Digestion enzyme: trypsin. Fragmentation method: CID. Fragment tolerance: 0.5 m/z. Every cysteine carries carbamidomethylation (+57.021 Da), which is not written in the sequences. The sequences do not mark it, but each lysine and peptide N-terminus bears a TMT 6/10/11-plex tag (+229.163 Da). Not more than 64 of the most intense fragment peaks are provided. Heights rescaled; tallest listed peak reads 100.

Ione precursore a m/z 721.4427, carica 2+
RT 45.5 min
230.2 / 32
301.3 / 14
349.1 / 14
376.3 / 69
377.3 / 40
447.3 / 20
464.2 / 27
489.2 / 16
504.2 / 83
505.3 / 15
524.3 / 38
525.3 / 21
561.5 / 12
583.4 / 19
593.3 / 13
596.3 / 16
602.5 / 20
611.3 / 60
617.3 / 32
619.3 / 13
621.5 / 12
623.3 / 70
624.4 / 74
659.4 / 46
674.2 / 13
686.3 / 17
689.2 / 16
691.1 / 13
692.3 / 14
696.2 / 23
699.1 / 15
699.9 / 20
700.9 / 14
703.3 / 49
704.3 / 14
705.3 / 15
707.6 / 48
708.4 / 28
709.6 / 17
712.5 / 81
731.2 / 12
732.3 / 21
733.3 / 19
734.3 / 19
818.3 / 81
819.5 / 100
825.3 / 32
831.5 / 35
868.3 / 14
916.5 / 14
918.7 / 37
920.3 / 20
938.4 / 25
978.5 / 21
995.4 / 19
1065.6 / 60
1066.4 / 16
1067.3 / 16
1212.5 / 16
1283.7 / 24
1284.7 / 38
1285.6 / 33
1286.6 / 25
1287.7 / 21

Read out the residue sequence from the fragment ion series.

Given a precursor m/z of 721.4427 and a charge of 2+, the neutral mass equals 1440.871 Da.

y fragments, read from the C-terminus, starting with one water and one proton (19.018):
y1 376.3: +357.3 = K(+229.16)
y2 447.3: +71.0 = A
y3 504.2: +56.9 = G
y4 617.3: +113.1 = L/I
y6 831.5: +214.2 = a mass that would fit D + V, or L/I + T
y7 978.5: +147.0 = F
y8 1065.6: +87.1 = S
Taking the last y ion from MH+ leaves 376.3 = F with the terminal +229.16

The b series is read from the N-terminus and starts from a proton (1.007):
b2 464.2: +463.2 = a mass that would fit A + Y, or F + S, or H + P, or M(+15.99) + S, after taking off the terminal +229.16
b3 611.3: +147.1 = F
b5 825.3: +214.0 = a mass that would fit D + V, or L/I + T
b6 938.4: +113.1 = L/I
b7 995.4: +57.0 = G
Gap between the last b ion and the whole peptide (MH+, less water): 428.5 = a mass that would fit A + K(+229.16)

Partial sequence: FSF[214.0]LGAK. Read L as L or I.

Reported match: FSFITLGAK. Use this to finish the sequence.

Gap 214.0 -> IT (214.132)
Calculated mass 1440.875 Da; observed 1440.871 Da.

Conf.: confident
Fragment ions:
- 376.3: y1
- 447.3: y2
- 504.2: y3
- 617.3: y4
- 831.5: y6
- 978.5: y7
- 1065.6: y8
- 464.2: b2
- 611.3: b3
- 825.3: b5
- 938.4: b6
- 995.4: b7
- 593.3: b3-H2O
- 349.1: a1
- 583.4: a3
- 712.5: precursor-H2O(2+)
- 505.3: y3 iso1
- 1066.4: y8 iso1